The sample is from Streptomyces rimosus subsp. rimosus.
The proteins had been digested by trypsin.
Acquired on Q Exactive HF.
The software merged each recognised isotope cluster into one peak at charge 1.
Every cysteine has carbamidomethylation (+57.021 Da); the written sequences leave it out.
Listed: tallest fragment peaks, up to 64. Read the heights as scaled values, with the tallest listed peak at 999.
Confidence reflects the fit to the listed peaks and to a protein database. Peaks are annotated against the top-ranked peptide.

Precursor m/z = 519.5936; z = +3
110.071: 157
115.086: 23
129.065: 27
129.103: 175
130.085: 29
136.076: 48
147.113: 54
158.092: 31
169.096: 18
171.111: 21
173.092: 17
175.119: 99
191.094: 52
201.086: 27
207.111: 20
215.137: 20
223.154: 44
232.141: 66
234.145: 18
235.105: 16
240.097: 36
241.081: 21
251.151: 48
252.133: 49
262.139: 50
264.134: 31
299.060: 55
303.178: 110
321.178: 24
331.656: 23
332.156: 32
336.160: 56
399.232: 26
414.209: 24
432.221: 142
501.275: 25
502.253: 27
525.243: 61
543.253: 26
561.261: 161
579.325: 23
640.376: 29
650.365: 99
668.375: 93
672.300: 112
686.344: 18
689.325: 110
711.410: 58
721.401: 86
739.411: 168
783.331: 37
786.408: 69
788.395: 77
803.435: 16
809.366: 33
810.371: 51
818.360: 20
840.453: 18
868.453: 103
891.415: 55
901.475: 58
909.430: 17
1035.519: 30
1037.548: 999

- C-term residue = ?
  That is arginine (R).

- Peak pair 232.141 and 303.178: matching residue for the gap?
  The separation is 71.037, consistent with alanine (A) at residue mass 71.037.

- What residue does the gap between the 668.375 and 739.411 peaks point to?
  The residue mass of alanine (A) is 71.037, which matches the gap of 71.036.

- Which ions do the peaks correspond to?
  175.119 -> y1 | 232.141 -> y2 | 303.178 -> y3 | 432.221 -> y4 | 561.261 -> y5 | 689.325 -> y6 | 818.360 -> y7 | 399.232 -> b3 | 668.375 -> b6 | 739.411 -> b7 | 868.453 -> b8 | 158.092 -> y1-NH3 | 414.209 -> y4-H2O | 543.253 -> y5-H2O | 672.300 -> y6-NH3 | 336.160 -> y6-H2O^2 | 579.325 -> b5-H2O | 650.365 -> b6-H2O | 721.401 -> b7-H2O | 215.137 -> a2 | 640.376 -> a6 | 840.453 -> a8

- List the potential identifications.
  {"EIRPTAAEQEEAGR": "99%"}

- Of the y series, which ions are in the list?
  y1, y2, y3, y4, y5, y6 and y7.

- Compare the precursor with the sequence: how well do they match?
  Calculated m/z 519.5936 implies an error of 0.0 ppm.

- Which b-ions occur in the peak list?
  b3, b6, b7 and b8.

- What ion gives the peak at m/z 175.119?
  m/z 175.119 = y1; the last residue (R), charge 1+.